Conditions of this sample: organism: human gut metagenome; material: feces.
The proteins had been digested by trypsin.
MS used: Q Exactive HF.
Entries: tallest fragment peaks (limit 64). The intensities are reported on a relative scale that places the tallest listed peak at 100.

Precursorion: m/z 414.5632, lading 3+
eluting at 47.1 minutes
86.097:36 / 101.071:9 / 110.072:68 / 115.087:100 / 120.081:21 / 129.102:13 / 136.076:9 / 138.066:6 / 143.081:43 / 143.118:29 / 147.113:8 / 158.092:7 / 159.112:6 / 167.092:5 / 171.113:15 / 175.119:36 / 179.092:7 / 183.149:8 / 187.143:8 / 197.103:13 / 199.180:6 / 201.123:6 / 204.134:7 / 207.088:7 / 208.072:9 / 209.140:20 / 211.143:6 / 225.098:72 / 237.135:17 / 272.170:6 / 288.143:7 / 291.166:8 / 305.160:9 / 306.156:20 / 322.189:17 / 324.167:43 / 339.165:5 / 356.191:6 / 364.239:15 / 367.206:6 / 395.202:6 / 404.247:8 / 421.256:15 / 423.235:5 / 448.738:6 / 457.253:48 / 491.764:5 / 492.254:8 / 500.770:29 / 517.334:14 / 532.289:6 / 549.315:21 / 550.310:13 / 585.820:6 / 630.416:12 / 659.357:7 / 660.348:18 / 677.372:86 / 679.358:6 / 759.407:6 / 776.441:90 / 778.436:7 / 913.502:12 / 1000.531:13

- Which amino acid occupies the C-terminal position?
  R (arginine).

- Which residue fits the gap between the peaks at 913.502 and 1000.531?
  Between the peaks lies a gap of 87.029, matching serine (S), for which the residue mass is 87.032.

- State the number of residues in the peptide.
  11 residues long.

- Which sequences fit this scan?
  AAVSHVQQVFR
Estimated confidence: confident

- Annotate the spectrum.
  y1 175.12, y2 322.19, y3 421.26, y4 549.32, y5 677.37, y6 776.44, y7 913.50, y7++ 457.25, y8 1000.53, y8++ 500.77, y9+++ 367.21, y10++ 585.82, b2 143.08, y1-NH3 158.09, y2-NH3 305.16, y4-NH3 532.29, y5-NH3 660.35, y6-NH3 759.41, y7-NH3++ 448.74, y8-H2O++ 491.76, y8-NH3++ 492.25, a2 115.09, int(AV-CO) 143.12, int(AV) 171.11, int(SH-CO) 197.10, int(SH-H2O) 207.09, int(HV-CO) 209.14, int(SH) 225.10, int(HV) 237.14, int(VSH-H2O) 306.16, int(VSH) 324.17, int(VQQ) 356.19, int(AVSH) 395.20, int(VSHV) 423.24, imm Q 101.07, imm H 110.07, imm F 120.08